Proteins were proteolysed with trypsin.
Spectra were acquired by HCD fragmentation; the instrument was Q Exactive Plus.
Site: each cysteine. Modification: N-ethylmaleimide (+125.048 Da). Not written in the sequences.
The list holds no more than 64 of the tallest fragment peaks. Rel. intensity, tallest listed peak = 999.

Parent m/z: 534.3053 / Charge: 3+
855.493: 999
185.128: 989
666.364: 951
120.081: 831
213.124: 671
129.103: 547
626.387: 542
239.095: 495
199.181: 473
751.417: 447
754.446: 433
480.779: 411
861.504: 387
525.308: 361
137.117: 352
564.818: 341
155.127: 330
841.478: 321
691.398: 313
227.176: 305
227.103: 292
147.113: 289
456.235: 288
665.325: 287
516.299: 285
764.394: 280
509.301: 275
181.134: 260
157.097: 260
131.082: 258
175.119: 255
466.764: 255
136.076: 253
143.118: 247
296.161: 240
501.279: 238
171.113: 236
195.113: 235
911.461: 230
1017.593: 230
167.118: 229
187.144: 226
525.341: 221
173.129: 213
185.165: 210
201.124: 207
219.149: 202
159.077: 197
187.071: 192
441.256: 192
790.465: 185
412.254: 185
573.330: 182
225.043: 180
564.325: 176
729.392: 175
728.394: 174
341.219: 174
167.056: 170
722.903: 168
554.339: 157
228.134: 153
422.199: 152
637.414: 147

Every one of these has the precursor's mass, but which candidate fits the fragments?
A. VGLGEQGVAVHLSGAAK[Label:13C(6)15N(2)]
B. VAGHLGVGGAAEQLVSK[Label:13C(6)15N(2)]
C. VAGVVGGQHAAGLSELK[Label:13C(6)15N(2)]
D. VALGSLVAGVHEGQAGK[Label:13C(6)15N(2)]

Best fit: A

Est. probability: 99%
Fragment matches: 129.103 is a2; 137.117 is y1-H2O; 155.127 is y1; 157.097 is b2; 228.134 is int(GLG); 441.256 is y5; 501.279 is y16+++; 509.301 is y11++; 554.339 is y6; 564.325 is y12-H2O++; 564.818 is y12-NH3++; 573.330 is y12++; 666.364 is y14++; 691.398 is y7; 722.903 is y15++; 751.417 is y16++; 790.465 is y8; 861.504 is y9; 1017.593 is y11